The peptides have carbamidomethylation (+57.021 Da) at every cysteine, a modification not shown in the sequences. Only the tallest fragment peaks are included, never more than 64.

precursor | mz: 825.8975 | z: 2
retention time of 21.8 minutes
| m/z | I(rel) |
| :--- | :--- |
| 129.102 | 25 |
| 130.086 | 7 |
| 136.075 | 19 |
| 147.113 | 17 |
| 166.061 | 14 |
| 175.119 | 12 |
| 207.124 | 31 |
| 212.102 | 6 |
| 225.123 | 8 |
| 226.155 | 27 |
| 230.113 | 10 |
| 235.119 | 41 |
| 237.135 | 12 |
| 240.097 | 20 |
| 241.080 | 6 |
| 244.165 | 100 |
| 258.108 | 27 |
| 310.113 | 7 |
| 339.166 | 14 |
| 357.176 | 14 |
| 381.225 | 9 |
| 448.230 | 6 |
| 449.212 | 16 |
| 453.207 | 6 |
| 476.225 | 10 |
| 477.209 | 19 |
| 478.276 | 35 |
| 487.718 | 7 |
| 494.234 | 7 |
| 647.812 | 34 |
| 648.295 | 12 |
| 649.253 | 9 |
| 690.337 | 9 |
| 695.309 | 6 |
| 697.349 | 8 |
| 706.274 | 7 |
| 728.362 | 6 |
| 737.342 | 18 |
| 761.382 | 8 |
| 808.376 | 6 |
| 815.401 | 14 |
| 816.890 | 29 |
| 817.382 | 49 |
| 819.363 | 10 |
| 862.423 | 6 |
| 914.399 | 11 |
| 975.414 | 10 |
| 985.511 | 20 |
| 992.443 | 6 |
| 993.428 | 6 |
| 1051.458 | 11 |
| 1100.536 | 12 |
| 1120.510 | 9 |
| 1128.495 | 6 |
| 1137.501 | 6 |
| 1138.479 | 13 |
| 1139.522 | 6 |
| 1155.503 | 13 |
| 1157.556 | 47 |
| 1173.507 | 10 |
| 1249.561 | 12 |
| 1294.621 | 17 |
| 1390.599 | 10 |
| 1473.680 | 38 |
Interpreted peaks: {"147.113": "y1", "244.165": "y2", "381.225": "y3", "478.276": "y4", "815.401": "y7", "985.511": "y9", "1100.536": "y10", "1157.556": "y11", "1294.621": "y12", "647.812": "y12 2+", "697.349": "y13 2+", "258.108": "b2", "357.176": "b3", "494.234": "b4", "1173.507": "b11", "129.102": "y1-H2O", "130.086": "y1-NH3", "226.155": "y2-H2O", "240.097": "b2-H2O", "241.080": "b2-NH3", "339.166": "b3-H2O", "476.225": "b4-H2O", "477.209": "b4-NH3", "649.253": "b6-NH3", "706.274": "b7-NH3", "819.363": "b8-NH3", "453.207": "b9-H2O 2+", "992.443": "b10-H2O", "993.428": "b10-NH3", "1155.503": "b11-H2O", "1390.599": "b13-NH3", "695.309": "b13-H2O 2+", "230.113": "a2", "816.890": "precursor-H2O 2+", "817.382": "precursor-NH3 2+", "207.124": "internal PH-CO", "235.119": "internal PH", "237.135": "internal VH", "310.113": "internal HGN[Deamidated]", "136.075": "imm Y"}
Sequence: QEVHGN[Deamidated]GLSSYPHPK, secure
Mods: deamidation on N6; Calculated monoisotopic mass: 1649.7798 Da; Explained intensity: 75%; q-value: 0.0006; Protein match: Pyruvate dehydrogenase E1 component (aceE, P0AFG9); Residues: 168-182; Taxon: Escherichia coli; Precursor neutral mass: 1649.780 Da

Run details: Species: Escherichia coli. Protein digestion was performed with trypsin. Instrument: Q Exactive, HCD.